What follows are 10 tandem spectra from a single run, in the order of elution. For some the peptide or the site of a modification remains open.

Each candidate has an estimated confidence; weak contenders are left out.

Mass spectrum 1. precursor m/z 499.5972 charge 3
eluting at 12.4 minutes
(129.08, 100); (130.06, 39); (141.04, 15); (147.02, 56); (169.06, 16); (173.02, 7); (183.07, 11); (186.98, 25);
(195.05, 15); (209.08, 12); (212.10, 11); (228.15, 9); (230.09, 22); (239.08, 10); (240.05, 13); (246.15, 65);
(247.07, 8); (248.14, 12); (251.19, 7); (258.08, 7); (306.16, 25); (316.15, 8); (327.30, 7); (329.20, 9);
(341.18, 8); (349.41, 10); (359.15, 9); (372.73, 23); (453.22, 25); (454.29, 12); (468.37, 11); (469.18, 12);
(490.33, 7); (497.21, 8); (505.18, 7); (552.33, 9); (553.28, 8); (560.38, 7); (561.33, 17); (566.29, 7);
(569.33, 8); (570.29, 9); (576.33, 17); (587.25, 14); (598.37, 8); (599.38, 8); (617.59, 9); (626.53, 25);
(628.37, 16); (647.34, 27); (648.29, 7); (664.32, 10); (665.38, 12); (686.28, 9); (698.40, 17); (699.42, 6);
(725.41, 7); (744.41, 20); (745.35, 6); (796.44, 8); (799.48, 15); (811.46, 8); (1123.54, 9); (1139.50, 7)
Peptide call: KTQNDVLHAEN(+0.98)VK
Match confidence: confident, 99%
Modifications: deamidation on N11
Chemical formula: C63H105N19O23
Fragment ions: y1-H2O 129.08; y1 147.02; b2-H2O 212.10; b2 230.09; y2 246.15; b8++ 469.18; y4 490.33; y5 561.33; y10++ or b5-NH3 570.29; b5 587.25; b11++ 626.53; b6 686.28; y6 698.40; y6 iso1 699.42; b7 799.48; y7 811.46; y10 1139.50

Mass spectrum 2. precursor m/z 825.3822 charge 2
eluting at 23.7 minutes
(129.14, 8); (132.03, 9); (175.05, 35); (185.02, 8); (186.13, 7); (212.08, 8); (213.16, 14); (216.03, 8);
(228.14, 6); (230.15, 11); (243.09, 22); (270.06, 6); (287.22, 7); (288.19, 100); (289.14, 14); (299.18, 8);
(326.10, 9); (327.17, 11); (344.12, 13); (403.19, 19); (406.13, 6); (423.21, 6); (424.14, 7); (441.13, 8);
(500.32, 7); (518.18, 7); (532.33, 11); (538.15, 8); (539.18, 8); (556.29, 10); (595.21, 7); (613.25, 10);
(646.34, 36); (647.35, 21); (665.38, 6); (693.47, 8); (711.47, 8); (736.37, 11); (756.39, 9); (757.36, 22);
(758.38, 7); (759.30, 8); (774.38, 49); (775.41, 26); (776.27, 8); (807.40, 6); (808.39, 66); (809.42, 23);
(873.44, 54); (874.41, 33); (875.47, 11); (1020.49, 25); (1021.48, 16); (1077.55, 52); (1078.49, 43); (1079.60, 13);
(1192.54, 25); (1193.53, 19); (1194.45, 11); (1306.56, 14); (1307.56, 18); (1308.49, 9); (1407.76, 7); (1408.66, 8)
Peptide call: GGQTNN(+0.98)GFVQNEDIR
Match confidence: confident, 98%
Modifications: deamidation on N6
Chemical formula: C67H104N22O27
Fragment ions: y1 175.05; b3 243.09; y2 288.19; b4-H2O 326.10; b4-NH3 327.17; b4 344.12; y3 403.19; b5-NH3 441.13; y4 532.33; b6-NH3 556.29; b7-NH3 613.25; y5 646.34; y6-H2O 756.39; y6-NH3 757.36; y6-NH3 iso1 758.38; b8-H2O 759.30; y6 774.38; y6 iso1 775.41; y7 873.44; y7 iso1 874.41; y8 1020.49; y8 iso1 1021.48; y9 1077.55; y9 iso1 1078.49; y10 1192.54; y10 iso1 1193.53; y11 1306.56; y12 1407.76

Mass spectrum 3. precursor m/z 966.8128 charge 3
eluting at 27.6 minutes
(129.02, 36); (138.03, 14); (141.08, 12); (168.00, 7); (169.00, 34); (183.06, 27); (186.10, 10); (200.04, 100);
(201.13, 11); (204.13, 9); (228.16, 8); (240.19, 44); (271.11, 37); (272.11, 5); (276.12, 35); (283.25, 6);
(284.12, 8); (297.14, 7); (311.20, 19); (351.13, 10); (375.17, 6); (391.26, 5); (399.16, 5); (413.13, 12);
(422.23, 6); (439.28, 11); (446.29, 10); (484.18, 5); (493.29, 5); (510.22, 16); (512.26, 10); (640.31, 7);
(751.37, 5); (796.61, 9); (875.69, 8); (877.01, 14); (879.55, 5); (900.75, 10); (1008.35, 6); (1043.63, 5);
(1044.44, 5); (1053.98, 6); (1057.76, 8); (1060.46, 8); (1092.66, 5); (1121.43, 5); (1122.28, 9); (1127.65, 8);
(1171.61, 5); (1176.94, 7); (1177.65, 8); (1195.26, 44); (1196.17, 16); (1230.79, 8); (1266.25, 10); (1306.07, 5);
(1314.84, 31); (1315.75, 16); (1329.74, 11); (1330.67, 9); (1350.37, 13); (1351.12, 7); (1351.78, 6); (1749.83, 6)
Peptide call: no reliable match

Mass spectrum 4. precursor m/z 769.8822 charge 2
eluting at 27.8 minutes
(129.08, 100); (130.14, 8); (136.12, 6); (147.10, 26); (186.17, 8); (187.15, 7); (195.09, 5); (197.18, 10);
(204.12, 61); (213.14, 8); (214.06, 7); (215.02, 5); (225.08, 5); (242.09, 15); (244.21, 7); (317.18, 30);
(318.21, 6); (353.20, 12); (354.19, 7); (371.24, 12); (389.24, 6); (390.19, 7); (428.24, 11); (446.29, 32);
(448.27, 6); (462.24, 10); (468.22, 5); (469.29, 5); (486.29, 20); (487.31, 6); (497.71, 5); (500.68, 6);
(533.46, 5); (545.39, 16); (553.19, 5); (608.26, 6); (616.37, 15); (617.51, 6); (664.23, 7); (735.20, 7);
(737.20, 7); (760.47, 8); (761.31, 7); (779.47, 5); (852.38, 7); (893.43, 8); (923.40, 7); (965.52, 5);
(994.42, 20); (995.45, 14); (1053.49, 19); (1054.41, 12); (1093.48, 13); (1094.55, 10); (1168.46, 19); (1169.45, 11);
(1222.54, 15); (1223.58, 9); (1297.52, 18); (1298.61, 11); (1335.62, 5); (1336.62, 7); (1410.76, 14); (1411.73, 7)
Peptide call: KLEN(+0.98)C(+57.02)NYAVELGK
Match confidence: likely, 80%
Also possible: KIEN(+0.98)C(+57.02)NYAVELGK (unlikely, 15%)
Fragment ions for the leading candidate: y1-H2O 129.08; immonium Y 136.12; y1 147.10; y2-H2O 186.17; y2 204.12; b2-NH3 225.08; b2 242.09; y3 317.18; b3-H2O 353.20; b3 371.24; y7++ 390.19; y4-H2O 428.24; y4 446.29; b7++ 462.24; b4-H2O 468.22; b4 486.29; b4 iso1 487.31; b8++ 497.71; y5 545.39; y6 616.37; y6 iso1 617.51; y7 779.47; y8 893.43; b7 923.40; b8 994.42; b8 iso1 995.45; y9 1053.49; y9 iso1 1054.41; b9 1093.48; b9 iso1 1094.55; y10 1168.46; y10 iso1 1169.45; b10 1222.54; b10 iso1 1223.58; y11 1297.52; y11 iso1 1298.61; b11 1335.62; y12 1410.76; y12 iso1 1411.73

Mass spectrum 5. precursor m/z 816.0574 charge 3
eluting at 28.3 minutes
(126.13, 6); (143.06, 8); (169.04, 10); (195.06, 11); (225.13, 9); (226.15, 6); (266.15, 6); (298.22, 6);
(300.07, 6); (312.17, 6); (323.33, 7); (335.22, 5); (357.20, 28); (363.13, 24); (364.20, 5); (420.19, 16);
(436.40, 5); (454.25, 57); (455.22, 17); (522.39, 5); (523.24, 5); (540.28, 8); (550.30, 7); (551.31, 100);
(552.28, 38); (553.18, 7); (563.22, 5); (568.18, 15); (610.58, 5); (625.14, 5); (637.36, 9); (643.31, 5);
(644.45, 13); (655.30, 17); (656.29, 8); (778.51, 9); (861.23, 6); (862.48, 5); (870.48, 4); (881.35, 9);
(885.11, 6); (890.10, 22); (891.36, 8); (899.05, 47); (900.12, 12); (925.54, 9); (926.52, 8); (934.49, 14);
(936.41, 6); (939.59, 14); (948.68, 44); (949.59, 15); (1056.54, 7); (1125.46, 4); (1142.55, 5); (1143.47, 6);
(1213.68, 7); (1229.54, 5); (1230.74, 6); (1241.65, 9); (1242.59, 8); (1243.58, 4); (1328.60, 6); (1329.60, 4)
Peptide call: ETSLHSPSN(+0.98)TSTSHSQGGVPPPAGI
Match confidence: likely, 75%
Also possible: ETSLHSPSNTSTSHSQ(+0.98)GGVPPPAGI (unlikely, 10%); something unlisted (unlikely, 15%)
Organism: Sus scrofa
Fragment ions for the leading candidate: b3-H2O 300.07; y4 357.20; b8++ 420.19; y5 454.25; y5 iso1 455.22; a5 540.28; y6 551.31; y6 iso1 552.28; b5 568.18; b6-H2O 637.36; b6 655.30; b6 iso1 656.29; b17++ 870.48; b18-H2O++ 890.10; b18++ 899.05; b9-H2O 936.41; b19-H2O++ 939.59; b19++ 948.68; b11-NH3 1125.46; b11 1142.55; b12 1243.58

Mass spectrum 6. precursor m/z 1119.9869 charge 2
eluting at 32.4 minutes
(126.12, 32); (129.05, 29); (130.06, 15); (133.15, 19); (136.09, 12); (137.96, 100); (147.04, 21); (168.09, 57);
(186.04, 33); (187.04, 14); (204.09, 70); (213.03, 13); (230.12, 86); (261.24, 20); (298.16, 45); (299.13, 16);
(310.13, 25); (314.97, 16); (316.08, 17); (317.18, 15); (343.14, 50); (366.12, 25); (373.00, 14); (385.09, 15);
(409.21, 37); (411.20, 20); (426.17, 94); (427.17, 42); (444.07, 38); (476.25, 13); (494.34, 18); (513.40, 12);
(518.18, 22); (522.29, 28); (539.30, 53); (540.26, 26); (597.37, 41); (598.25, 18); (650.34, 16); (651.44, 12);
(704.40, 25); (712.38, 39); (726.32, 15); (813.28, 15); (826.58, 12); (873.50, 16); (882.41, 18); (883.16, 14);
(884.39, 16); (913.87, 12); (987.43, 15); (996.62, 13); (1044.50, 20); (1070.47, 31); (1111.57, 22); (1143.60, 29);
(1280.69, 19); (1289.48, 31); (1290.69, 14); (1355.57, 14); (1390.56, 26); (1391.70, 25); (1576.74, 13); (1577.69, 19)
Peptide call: DSIC(+57.02)PDVTAHVC(+57.02)ATN(+0.98)GETYK
Match confidence: confident, 98%
Modifications: carbamidomethylation on C4, carbamidomethylation on C12 and deamidation on N15
Chemical formula: C92H143N25O36S2
Fragment ions: immonium Y 136.09; y1 147.04; b3-H2O 298.16; y2 310.13; b3 316.08; y3 411.20; b4 476.25; y4-H2O 522.29; y5 597.37; y5 iso1 598.25; y6 712.38; y7 813.28; y16-H2O++ 873.50; y16++ 882.41; y8 884.39; y9 1044.50; y10 1143.60; y11 1280.69; b12 1355.57

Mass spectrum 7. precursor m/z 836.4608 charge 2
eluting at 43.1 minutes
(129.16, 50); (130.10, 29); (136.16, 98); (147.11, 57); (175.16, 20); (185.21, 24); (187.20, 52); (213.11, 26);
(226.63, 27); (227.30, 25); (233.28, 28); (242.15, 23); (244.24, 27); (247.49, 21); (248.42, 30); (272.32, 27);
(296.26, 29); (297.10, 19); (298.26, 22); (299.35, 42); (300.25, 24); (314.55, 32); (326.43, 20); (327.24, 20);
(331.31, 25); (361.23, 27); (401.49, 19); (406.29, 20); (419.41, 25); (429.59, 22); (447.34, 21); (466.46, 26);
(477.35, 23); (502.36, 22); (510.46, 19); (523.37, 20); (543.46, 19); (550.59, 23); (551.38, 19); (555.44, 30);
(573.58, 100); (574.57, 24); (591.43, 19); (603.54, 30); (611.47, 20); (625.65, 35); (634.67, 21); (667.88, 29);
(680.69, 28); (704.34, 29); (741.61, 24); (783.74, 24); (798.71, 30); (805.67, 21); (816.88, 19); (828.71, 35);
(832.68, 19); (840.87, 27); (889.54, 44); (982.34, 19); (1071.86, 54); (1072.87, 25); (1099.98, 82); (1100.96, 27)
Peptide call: RDFIATQGPLPN(+0.98)TLK
Match confidence: probable, 90%
Modifications: deamidation on N12
Chemical formula: C75H122N20O23
Fragment ions: a1 129.16; y1 147.11; a2 244.24; b2 272.32; y3 361.23; b3 419.41; y5 573.58; y5 iso1 574.57; b5 603.54; b6 704.34; y7 783.74; b7 832.68; b8 889.54

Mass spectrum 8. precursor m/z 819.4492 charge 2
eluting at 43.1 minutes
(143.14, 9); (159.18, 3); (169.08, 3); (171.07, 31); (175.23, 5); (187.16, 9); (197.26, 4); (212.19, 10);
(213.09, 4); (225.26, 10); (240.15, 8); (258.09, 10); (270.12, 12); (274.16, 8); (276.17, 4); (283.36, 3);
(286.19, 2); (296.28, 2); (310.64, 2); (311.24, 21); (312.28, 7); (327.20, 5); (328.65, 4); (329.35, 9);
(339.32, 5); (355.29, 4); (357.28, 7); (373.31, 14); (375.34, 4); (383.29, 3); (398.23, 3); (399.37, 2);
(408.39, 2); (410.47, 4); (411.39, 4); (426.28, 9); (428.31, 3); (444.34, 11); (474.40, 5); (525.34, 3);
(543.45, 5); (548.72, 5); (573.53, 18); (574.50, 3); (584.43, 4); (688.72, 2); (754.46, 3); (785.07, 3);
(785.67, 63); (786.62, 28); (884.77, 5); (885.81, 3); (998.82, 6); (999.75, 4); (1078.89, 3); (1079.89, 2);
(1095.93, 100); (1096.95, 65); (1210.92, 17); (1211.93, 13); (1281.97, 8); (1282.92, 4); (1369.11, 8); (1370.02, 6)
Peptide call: VAVSADPNVPN(+0.98)VVVTR
Match confidence: confident, 98%
Modifications: deamidation on N11
Chemical formula: C71H120N20O24
Fragment ions: a2 143.14; b2 171.07; y1 175.23; b3 270.12; y2 276.17; a4 329.35; b4-H2O 339.32; y3 375.34; b5-H2O 410.47; b5 428.31; y4 474.40; b6-H2O 525.34; b6 543.45; y10++ 548.72; y5 573.53; y5 iso1 574.50; y6 688.72; b8 754.46; y7 785.67; y7 iso1 786.62; y8 884.77; y8 iso1 885.81; y9 998.82; y9 iso1 999.75; y10-NH3 1078.89; y10-NH3 iso1 1079.89; y10 1095.93; y10 iso1 1096.95; y11 1210.92; y11 iso1 1211.93; y12 1281.97; y12 iso1 1282.92

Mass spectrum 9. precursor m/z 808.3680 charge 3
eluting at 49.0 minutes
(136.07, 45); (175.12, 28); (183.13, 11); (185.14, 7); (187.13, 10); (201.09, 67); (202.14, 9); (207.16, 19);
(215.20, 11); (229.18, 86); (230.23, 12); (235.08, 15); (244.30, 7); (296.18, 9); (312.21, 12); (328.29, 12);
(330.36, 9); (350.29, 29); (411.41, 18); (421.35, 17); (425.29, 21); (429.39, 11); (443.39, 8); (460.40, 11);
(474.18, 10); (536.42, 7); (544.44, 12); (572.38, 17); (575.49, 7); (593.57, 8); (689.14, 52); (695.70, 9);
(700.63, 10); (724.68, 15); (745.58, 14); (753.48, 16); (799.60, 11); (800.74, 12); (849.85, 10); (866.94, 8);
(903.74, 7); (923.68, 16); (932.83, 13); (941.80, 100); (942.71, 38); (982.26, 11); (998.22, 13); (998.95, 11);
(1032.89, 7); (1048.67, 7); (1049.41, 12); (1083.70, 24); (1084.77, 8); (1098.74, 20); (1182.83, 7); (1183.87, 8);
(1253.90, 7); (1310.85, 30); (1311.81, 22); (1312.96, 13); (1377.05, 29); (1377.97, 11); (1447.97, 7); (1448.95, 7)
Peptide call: VEVTLPSSYHGAVC(+57.02)GLC(+57.02)GN(+0.98)MDR
Match confidence: confident, 98%
Modifications: carbamidomethylation on C14, carbamidomethylation on C17 and deamidation on N19
Chemical formula: C100H159N29O35S3
Fragment ions: immonium Y 136.07; y1 175.12; a2 201.09; b2 229.18; b3 328.29; b4-H2O 411.41; y3 421.35; b4 429.39; y4 536.42; y5-H2O 575.49; y5 593.57; y13++ 724.68; y6 753.48; y8 923.68; y17++ 941.80; y18++ 998.22; y19++ 1048.67; y9 1083.70; y9 iso1 1084.77; y10 1182.83; y11 1253.90; y12 1310.85; y12 iso1 1311.81; y13 1447.97; y13 iso1 1448.95

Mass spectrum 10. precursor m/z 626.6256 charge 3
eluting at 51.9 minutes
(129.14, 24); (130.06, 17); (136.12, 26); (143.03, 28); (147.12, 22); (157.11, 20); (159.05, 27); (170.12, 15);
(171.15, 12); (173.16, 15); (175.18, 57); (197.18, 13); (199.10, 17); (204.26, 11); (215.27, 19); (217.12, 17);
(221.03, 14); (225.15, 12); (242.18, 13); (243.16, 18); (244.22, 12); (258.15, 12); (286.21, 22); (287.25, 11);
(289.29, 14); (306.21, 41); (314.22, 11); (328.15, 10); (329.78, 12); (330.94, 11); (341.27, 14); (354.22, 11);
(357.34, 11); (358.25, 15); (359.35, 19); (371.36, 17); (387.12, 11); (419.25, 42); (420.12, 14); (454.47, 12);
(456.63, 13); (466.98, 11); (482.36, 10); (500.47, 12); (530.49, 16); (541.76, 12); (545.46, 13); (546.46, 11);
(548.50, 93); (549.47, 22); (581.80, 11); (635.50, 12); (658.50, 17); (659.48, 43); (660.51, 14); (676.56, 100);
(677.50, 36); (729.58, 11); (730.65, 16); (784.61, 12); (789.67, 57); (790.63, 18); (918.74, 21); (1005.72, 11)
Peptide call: AALEDNN(+0.98)GSSELQEIMR
Match confidence: likely, 80%
Also possible: AALEDN(+0.98)NGSSELQEIMR (unlikely, 10%)
Fragment ions for the leading candidate: b2 143.03; y1 175.18; y2-NH3 289.29; y2 306.21; y3 419.25; y3 iso1 420.12; b5-H2O 482.36; b5 500.47; b11++ 545.46; y4 548.50; y4 iso1 549.47; y5-H2O 658.50; y5-NH3 659.48; y5-NH3 iso1 660.51; y5 676.56; y5 iso1 677.50; b7 729.58; b14++ 730.65; y6 789.67; y6 iso1 790.63; y7 918.74; y8 1005.72

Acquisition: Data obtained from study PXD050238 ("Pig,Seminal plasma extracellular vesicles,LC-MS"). Taxon: Sus scrofa domesticus. Extracellular vesicles isolated from seminal plasma by differential ultracentrifugation and 0.22 µm filtration; lysed in 8 M urea, reduced, alkylated, trypsin-digested by FASP; C18 nano-LC with 12-step separation on Orbitrap Fusion, data-dependent MS/MS. Conditions of this sample: strain: Yorkshire; material: seminal plasma extracellular vesicles; extract: ultracentrifugation-isolated vesicles, urea lysis, FASP trypsin digest. Peptides were generated by digestion with trypsin. Recorded with HCD fragmentation (instrument: Orbitrap Fusion). Fragment m/z values are accurate only to about 0.5.